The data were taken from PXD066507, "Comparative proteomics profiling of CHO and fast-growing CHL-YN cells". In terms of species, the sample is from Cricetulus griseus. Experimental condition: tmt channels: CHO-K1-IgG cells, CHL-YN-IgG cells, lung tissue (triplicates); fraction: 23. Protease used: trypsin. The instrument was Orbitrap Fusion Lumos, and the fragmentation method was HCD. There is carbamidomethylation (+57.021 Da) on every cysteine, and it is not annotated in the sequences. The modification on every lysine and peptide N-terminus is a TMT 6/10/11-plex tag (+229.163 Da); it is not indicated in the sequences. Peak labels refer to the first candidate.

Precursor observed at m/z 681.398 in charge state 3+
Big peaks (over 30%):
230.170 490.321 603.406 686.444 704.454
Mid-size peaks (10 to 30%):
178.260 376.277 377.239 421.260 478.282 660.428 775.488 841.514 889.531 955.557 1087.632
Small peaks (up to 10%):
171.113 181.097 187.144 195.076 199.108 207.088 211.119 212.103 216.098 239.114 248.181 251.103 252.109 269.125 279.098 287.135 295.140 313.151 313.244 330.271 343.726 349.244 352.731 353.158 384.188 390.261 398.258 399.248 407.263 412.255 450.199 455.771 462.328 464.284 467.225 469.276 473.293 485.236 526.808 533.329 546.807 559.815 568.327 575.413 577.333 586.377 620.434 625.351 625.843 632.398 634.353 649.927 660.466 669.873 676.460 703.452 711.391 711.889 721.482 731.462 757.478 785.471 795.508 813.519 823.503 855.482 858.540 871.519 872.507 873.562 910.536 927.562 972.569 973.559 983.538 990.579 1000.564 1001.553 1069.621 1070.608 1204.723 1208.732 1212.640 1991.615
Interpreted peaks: y1 (376.277) | y4²⁺ (352.731) | y5 (775.488) | y6 (889.531) | y7 (990.579) | y8 (1087.632) | b1 (377.239) | b2 (490.321) | b3 (603.406) | b4 (704.454) | b5 (841.514) | b5²⁺ (421.260) | b6 (955.557) | b6²⁺ (478.282) | b7²⁺ (526.808) | b8²⁺ (577.333) | b9²⁺ (634.353) | b10²⁺ (669.873) | y2-NH3 (473.293) | y3-NH3 (586.377) | y4-H2O²⁺ (343.726) | y5-H2O (757.478) | y6-H2O (871.519) | y6-NH3 (872.507) | y7-H2O (972.569) | y7-NH3 (973.559) | y8-H2O (1069.621) | y8-NH3 (1070.608) | b4-H2O (686.444) | b5-H2O (823.503) | b5-H2O²⁺ (412.255) | b6-H2O²⁺ (469.276) | b8-H2O²⁺ (568.327) | b9-H2O²⁺ (625.351) | b9-NH3²⁺ (625.843) | b11-H2O²⁺ (711.391) | b11-NH3²⁺ (711.889) | a1 (349.244) | a2 (462.328) | a3 (575.413) | a4 (676.460) | a5 (813.519) | a6 (927.562) | internal-PT-CO (171.113) | internal-PT-H2O (181.097) | internal-PT (199.108) | internal-TH-CO (211.119) | internal-NP (212.103) | internal-TN (216.098) | internal-TH (239.114) | internal-HN (252.109) | internal-TNA-H2O (269.125) | internal-TNA (287.135) | internal-NPT-H2O (295.140) | internal-NPT (313.151) | internal-THN (353.158) | internal-PTNA (384.188) | internal-PTNAT (485.236) | whole tag (230.170)
Possible sequences:
1. FLITHNPTNATLNK | 99%
Modifications: only the fixed ones; Measured neutral mass: 2041.172 Da; Residues whose order the peaks leave open: T11-N13